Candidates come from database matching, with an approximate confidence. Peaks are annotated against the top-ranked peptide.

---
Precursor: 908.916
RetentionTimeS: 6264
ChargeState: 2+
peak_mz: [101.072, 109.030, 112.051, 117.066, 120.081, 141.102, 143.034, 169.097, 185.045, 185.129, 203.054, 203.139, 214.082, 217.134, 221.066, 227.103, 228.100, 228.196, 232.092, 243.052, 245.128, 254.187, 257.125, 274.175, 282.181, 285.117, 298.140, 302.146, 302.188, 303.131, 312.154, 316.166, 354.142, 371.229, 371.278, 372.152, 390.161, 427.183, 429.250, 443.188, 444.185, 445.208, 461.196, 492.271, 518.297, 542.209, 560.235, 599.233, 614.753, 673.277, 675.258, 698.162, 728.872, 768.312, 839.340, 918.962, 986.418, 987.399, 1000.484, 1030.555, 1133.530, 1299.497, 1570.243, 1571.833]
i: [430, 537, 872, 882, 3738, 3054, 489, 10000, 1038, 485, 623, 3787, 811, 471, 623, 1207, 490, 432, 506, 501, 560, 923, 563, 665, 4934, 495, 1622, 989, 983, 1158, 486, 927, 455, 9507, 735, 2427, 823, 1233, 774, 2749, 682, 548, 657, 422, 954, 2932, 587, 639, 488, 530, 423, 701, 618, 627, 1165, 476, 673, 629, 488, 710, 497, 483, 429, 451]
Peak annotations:
203.139 → y_2 +LA
274.175 → y_3 +A
371.229 → y_4 +P
518.297 → y_5 +F
232.092 → b_2 +(cam)-SS
303.131 → b_3 +A
390.161 → b_4 +S
461.196 → b_5 +A
673.277 → b_7 +PD
185.129 → y_2-H2O
214.082 → b_2-H2O
285.117 → b_3-H2O
372.152 → b_4-H2O
443.188 → b_5-H2O
117.066 → a_1
282.181 → internal PAL
298.140 → internal PEA
312.154 → internal PDV
316.166 → internal AFP
427.183 → internal PDVD
429.250 → internal FPAL
445.208 → internal PEAF
542.209 → internal PDVDD
120.081 → imm(F)
Best candidate: (cam)-SSASAPDVDDPEAFPALA (0.75)

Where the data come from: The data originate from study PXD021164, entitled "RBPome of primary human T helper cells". This sample is of Homo sapiens origin. Experimental condition: material: induced regulatory CD4+ T cells; treatment: UV crosslinking; extract: oligo-dT RNA interactome capture eluate, RNase treated. Digestion enzyme: trypsin. Fragmentation: HCD; instrument: Q Exactive HF.